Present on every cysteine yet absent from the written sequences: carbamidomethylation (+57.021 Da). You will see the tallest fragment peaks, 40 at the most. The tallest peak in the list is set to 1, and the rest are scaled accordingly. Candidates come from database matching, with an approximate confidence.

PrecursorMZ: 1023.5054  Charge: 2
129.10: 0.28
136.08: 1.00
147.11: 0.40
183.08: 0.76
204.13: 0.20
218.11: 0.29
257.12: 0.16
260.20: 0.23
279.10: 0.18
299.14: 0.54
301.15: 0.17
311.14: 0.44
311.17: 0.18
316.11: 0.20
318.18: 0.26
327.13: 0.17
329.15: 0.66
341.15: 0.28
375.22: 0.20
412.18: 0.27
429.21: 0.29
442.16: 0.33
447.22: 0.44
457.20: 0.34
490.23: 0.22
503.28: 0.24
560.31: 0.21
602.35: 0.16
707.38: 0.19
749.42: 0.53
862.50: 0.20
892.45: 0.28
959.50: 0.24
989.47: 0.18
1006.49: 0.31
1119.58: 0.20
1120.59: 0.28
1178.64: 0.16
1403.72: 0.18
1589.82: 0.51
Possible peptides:
* (ac)-TGQQPENATNTIFVQDIK (confidence 0.90)
Modified residues: acetylation on the N-terminus; Elemental formula: C88H140N24O32; Mass error: -5.0 ppm; Protein's organism: Prevotella intermedia; Neutral mass: 2044.996 Da
Interpreted peaks: y1-H2O+ (129.10), y1+ (147.11), b2-H2O+ (183.08), int(QQ) (257.12), y2+ (260.20), a3+ (301.15), b3-H2O+ (311.14), b3+ (329.15), int(PEN) (341.15), y3+ (375.22), int(PENA) (412.18), a4+ (429.21), b4+ (457.20), int(FVQD) (490.23), y4+ (503.28), y5+ (602.35), y6+ (749.42), y7+ (862.50), y10+ (1178.64), y14+ (1589.82)

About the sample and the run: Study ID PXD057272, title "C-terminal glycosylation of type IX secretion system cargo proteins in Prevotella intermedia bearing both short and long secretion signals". Sample source (organism): Prevotella intermedia ATCC 25611 = DSM 20706. Recorded for this sample: strain: ATCC 25611; medium: brain-heart infusion and tryptic soy broth with hemin, vitamin K and cysteine; time: 24 h growth. Enzyme: trypsin. Mass spectrometer: Orbitrap Fusion Lumos.